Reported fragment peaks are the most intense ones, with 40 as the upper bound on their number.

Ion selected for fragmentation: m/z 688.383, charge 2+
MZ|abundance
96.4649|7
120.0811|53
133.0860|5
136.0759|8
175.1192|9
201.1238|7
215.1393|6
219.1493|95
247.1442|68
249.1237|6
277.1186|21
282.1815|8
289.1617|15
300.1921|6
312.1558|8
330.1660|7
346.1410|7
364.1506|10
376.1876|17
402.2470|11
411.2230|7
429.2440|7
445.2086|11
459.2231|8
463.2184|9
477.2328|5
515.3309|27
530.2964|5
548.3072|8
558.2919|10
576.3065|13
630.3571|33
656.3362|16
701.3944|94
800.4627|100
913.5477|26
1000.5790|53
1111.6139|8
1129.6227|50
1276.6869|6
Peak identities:
800.4627  y7
219.1493  a2
701.3944  y6
247.1442  b2
1000.5790  y9
120.0811  imm F
1129.6227  y10
630.3571  y5
515.3309  y4
913.5477  y8
277.1186  FE internal
376.1876  b3
289.1617  y2
576.3065  b5
402.2470  y3
445.2086  b4-H2O
558.2919  b5-H2O
364.1506  FES internal
175.1192  y1
463.2184  b4
282.1815  SLV-H2O internal
548.3072  a5
312.1558  ESL-H2O internal
1111.6139  y10-H2O
346.1410  FES-H2O internal
330.1660  ESL internal
201.1238  SL internal
249.1237  FE-CO internal
300.1921  SLV internal
1276.6869  y11
477.2328  FESL internal
Match: VFESLVADLLNR
Certainty: firm
Modified residues: none
Intensity explained: 92%
Bond coverage: 11 of 11
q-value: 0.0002
Residues the ladder does not order: none

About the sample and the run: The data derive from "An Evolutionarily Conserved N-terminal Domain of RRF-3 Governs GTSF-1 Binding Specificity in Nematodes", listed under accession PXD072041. The study's record names Caenorhabditis briggsae and Pristionchus pacificus. Sample details: material: whole animals (gravid adults); genotype: wild type; treatment: IgG control (rabbit IgG); time: adult; extract: immunoprecipitation. Digestion was done with trypsin. Spectra were recorded on Q Exactive Plus using HCD fragmentation.